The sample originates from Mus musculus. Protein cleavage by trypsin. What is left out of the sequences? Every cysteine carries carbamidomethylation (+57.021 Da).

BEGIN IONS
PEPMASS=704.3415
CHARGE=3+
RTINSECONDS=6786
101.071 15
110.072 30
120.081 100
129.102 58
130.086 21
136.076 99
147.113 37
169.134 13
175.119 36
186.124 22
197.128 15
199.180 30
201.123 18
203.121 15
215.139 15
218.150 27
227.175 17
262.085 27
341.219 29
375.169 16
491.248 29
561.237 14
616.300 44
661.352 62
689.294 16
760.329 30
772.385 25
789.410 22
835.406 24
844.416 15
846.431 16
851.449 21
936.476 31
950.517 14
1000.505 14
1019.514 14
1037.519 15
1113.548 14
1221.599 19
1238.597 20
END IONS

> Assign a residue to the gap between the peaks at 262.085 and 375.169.
Taking the difference yields 113.084, in agreement with leucine or isoleucine (L/I), residue mass 113.084.

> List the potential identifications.
M(ox)NLDAQAISNTFQGLGSEAK (99%)

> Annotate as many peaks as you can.
ion	m/z
imm Q	101.07
imm F	120.08
y1-H2O	129.10
y1-NH3	130.09
y1	147.11
y2-NH3	201.12
y2	218.15
b2	262.09
b3	375.17
y5	491.25
b5	561.24
y7	661.35
b6	689.29
b7	760.33
y8-NH3	772.39
y8	789.41
y9	936.48
y10-H2O	1019.51
y10	1037.52
y12	1238.60

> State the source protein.
Exocyst complex component 3-like protein 4 (Exoc3l4, Q6DIA2), residues 606 to 625.

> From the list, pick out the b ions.
b2, b3, b5, b6 and b7.